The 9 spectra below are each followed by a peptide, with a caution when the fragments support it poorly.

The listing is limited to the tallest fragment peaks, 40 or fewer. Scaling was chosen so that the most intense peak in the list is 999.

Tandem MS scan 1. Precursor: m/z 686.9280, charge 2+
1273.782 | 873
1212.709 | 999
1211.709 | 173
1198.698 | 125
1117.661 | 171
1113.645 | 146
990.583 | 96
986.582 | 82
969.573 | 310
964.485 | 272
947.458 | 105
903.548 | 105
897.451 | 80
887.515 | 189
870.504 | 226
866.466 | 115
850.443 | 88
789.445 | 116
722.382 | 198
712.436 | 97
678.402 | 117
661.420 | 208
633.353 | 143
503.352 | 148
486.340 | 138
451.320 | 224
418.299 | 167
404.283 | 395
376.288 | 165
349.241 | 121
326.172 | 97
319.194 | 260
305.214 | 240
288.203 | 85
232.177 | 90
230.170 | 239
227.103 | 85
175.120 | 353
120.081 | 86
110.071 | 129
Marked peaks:
whole tag: 305.214
int(PEV): 326.172
a1: 376.288
b1: 404.283
y4: 486.340
b2: 503.352
b4: 661.420
y6: 712.436
y8: 870.504
b6: 887.515
y9: 969.573
b7: 986.582
Match: [TMTpro]-VVGTPEVLRV (prob. 99%)

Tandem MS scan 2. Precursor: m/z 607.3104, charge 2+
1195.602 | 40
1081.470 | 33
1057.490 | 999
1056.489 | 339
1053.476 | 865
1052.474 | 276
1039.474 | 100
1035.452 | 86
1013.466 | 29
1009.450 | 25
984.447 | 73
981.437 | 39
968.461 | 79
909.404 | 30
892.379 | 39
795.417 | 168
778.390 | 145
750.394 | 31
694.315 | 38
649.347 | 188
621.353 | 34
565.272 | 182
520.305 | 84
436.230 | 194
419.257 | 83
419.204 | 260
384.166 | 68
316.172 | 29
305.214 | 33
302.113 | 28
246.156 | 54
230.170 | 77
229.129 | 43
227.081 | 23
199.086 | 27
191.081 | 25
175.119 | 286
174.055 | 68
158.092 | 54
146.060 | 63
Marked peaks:
y1-NH3: 158.092
y1: 175.119
y2-NH3: 229.129
y2: 246.156
whole tag: 305.214
y3-NH3: 419.204
b1: 419.257
y3: 436.230
b2: 520.305
y4: 565.272
a3: 621.353
b3: 649.347
y5: 694.315
a4: 750.394
b4: 778.390
b5: 968.461
Match: [TMTpro]-NTEEW[Trp->Kynurenin]AR (prob. 90%)

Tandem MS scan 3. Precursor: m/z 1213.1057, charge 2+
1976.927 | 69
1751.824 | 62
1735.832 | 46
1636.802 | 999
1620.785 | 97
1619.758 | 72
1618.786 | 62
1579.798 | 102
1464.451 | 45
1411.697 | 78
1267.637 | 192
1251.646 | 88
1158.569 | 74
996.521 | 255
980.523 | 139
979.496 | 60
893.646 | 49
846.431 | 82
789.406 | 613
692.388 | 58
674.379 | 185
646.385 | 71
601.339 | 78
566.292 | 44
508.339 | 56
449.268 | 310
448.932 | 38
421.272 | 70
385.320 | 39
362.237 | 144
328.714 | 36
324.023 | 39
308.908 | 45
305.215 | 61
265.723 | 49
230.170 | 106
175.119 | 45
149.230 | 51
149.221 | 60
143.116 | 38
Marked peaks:
y1: 175.119
whole tag: 305.215
b1: 362.237
a2: 421.272
b2: 449.268
int(P[Oxidation]GPQGI): 566.292
y6: 601.339
a5: 646.385
b5: 674.379
b6: 789.406
b7: 846.431
y10-NH3: 979.496
y10: 996.521
b11: 1158.569
y13: 1267.637
y15: 1411.697
y18-H2O: 1618.786
y18: 1636.802
y19: 1751.824
y22: 1976.927
Match: [TMTpro]-GSPGADGPAGSP[Oxidation]GTP[Oxidation]GPQGIAGQR (prob. 35%)

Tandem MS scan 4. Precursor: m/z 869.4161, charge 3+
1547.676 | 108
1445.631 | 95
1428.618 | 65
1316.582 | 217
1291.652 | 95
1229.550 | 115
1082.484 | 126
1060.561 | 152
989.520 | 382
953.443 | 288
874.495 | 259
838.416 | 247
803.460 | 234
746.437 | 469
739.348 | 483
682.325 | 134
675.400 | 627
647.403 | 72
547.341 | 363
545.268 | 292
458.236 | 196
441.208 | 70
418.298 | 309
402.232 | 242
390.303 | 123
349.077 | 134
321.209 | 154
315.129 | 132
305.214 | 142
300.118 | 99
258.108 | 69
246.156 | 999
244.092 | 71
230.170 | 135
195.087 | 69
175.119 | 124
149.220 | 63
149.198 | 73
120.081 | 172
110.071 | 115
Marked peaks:
imm(H): 110.071
imm(F): 120.081
y1: 175.119
int(GH): 195.087
int(GAD): 244.092
y2: 246.156
int(EQ): 258.108
int(SPD): 300.118
whole tag: 305.214
int(AGAD): 315.129
a1: 390.303
b1: 418.298
y4-NH3: 441.208
y4: 458.236
y5: 545.268
b2: 547.341
a3: 647.403
b3: 675.400
y6: 682.325
y7: 739.348
b4: 746.437
b5: 803.460
y8: 838.416
b6: 874.495
y9: 953.443
b7: 989.520
b8: 1060.561
y10: 1082.484
y11: 1229.550
y12: 1316.582
y13: 1445.631
Match: [TMTpro]-LEQAGADATESFEDVGHSPDAR (prob. 99%)

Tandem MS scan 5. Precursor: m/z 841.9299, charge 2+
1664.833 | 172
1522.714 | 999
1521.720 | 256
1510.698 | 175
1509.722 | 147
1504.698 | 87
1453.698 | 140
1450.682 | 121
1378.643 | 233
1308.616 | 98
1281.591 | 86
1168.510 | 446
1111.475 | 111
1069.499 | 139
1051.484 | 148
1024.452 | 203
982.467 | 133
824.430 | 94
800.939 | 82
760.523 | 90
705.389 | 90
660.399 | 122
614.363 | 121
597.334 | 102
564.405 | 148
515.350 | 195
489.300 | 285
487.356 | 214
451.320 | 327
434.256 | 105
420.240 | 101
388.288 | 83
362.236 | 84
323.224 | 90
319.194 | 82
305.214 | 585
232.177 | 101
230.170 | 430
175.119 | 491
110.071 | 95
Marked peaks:
y1: 175.119
whole tag: 305.214
a2: 487.356
b2: 515.350
y6-NH3: 597.334
y6: 614.363
b7: 982.467
y10: 1024.452
b8-H2O: 1051.484
b8: 1069.499
y11: 1111.475
y12: 1168.510
y13: 1281.591
b11: 1308.616
Match: [+304.2071]-PIGSSC[+45.9877]SSPAALSR (prob. 90%)

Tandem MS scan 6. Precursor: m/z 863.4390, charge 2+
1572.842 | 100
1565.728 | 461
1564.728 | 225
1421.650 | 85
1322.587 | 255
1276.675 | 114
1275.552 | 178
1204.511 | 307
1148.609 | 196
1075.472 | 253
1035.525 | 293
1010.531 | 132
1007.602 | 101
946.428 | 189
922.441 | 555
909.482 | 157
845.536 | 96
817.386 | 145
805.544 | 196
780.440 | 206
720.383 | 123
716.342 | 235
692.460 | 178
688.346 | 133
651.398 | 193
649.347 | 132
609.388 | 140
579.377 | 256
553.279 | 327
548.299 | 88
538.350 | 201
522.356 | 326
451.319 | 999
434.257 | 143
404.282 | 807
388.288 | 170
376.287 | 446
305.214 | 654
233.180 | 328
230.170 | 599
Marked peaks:
whole tag: 305.214
a1: 376.287
b1: 404.282
y1: 451.319
y2: 522.356
b2: 553.279
y3: 651.398
a3: 688.346
b3: 716.342
y4: 780.440
b4: 817.386
y5: 909.482
b5: 946.428
y6: 1010.531
b6: 1075.472
b7: 1204.511
b8: 1275.552
y8: 1322.587
Match: [+304.2071]-VC[+45.9877]YTEEEAK[+304.2071] (prob. 90%)

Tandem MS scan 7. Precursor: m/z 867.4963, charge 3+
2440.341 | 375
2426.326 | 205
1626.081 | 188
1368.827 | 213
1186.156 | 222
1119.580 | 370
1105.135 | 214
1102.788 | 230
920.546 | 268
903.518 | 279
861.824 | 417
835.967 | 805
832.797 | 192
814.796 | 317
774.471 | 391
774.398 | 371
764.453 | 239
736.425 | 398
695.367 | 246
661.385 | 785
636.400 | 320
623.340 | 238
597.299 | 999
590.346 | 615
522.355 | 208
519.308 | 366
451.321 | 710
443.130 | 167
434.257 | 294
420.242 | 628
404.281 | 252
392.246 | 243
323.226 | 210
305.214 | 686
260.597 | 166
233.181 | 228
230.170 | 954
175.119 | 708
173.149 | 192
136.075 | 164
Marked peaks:
whole tag: 305.214
a1: 392.246
b1: 420.242
y1: 451.321
b2: 519.308
y2: 522.355
b3: 590.346
y3: 636.400
b4: 661.385
y4: 764.453
b5: 774.471
precursor-NH3+++: 861.824
b6: 903.518
y6: 920.546
b8: 1119.580
Match: [TMTpro]-DVAAIETDK[TMTpro]EGVQNAK[TMTpro] (prob. 99%)

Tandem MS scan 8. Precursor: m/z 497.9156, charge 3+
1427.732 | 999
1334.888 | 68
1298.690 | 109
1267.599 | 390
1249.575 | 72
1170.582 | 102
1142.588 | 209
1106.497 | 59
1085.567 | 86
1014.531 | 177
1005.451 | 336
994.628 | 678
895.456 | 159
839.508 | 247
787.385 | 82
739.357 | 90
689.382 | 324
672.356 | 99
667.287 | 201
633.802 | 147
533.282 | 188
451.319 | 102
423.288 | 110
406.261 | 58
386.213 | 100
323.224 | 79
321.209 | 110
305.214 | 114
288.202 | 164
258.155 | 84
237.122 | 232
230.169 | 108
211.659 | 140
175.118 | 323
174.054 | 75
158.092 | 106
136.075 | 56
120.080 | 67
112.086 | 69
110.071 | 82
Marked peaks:
imm(R-NH3): 112.086
imm(F): 120.080
y1-NH3: 158.092
y1: 175.118
y2-CH4SO: 258.155
whole tag: 305.214
y3-CH4SO: 386.213
b1: 406.261
y4-CH4SO: 533.282
y5-CH4SO: 689.382
b3: 739.357
b4: 895.456
a6: 1142.588
b6: 1170.582
Match: [TMTpro]-TW[Dioxidation]DRFQM[Oxidation]R (prob. 40%)

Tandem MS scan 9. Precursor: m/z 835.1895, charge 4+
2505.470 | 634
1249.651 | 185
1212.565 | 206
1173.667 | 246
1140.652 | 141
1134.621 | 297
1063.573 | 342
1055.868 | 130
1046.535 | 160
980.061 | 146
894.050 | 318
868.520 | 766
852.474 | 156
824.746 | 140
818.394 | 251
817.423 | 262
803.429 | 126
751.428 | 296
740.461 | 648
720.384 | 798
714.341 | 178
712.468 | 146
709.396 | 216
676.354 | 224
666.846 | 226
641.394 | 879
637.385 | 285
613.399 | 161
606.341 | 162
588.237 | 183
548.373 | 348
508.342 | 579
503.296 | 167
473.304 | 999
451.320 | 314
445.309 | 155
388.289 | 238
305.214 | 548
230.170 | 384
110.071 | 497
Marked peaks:
imm(H): 110.071
whole tag: 305.214
a2: 445.309
y1: 451.320
b2: 473.304
b7++: 503.296
y2: 508.342
a4: 613.399
y3: 637.385
b4: 641.394
b10-H2O++: 666.846
b14+++: 709.396
a5: 712.468
b5: 740.461
y4: 751.428
y5: 852.474
b6: 868.520
y7-NH3: 1046.535
y7: 1063.573
b8: 1134.621
y8: 1212.565
b9: 1249.651
Match: [+304.2071]-PAPAVQHEDTIK[+304.2071]TEC[+45.9877]PNTNEGK[+304.2071] (prob. 90%)

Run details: The sample analysed here came from Mus musculus. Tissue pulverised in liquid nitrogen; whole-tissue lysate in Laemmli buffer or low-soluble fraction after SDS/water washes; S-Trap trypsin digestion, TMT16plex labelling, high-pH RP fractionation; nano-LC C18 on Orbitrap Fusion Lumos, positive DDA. Proteolysis: trypsin. Which instrument? Orbitrap Fusion Lumos.